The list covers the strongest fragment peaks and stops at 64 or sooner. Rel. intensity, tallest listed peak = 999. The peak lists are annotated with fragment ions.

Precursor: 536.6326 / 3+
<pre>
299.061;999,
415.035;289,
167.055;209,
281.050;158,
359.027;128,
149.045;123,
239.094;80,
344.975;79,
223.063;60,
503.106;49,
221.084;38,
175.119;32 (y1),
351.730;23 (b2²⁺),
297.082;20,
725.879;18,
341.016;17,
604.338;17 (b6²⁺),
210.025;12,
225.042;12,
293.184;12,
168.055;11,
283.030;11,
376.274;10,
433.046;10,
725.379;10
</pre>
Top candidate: (tmt)-K(tmt)DEFTQPER (prob. 90%)
Modifications: a TMT 6/10/11-plex tag on the N-terminus and a TMT 6/10/11-plex tag on K1
Precursor error: +2.4 ppm
Bond coverage: 3 of 8
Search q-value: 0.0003
Species: Oceanidesulfovibrio marinus
Stretches of unproven order: K1-D2, E3-Q6, P7-E8

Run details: Sample source (organism): Oceanidesulfovibrio marinus. Sample conditions: run type: fraction series; strain: CS1; material: cells. Digestion was done with trypsin. The spectra come from Q Exactive Plus, and fragmentation was by HCD.